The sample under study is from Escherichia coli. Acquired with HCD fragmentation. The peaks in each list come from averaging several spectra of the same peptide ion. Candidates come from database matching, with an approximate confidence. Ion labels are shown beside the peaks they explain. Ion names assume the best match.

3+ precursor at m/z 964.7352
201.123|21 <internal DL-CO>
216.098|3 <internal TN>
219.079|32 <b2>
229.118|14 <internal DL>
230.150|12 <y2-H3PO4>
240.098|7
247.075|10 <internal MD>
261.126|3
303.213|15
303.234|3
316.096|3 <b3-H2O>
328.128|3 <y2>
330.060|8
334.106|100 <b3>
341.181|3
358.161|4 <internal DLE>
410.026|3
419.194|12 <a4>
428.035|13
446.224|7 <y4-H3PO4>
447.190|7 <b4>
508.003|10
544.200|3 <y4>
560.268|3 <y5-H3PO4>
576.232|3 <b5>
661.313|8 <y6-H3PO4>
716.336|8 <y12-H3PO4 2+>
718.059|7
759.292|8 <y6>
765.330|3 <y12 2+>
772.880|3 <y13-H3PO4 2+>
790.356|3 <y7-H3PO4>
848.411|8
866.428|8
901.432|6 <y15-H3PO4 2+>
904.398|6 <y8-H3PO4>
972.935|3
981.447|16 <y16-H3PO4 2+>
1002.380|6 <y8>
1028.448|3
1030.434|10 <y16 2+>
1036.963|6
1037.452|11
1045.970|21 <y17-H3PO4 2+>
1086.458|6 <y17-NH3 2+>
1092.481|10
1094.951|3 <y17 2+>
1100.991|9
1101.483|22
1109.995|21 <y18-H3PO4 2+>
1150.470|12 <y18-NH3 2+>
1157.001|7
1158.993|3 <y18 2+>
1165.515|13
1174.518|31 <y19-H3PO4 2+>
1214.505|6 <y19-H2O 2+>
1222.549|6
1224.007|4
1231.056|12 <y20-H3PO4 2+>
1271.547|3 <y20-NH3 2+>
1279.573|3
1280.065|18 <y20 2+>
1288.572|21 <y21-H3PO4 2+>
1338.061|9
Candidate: SMDLEQEC[Carbamidomethyl]EQLREELNETNSET[Phospho]K
Est. probability: 95%
PTMs: carbamidomethylation on C8 and phosphorylation on T22 | Monoisotopic mass: 2891.1838 Da | Matched intensity: 71% | Backbone bonds with an ion: 11 of 22 | Species: Escherichia coli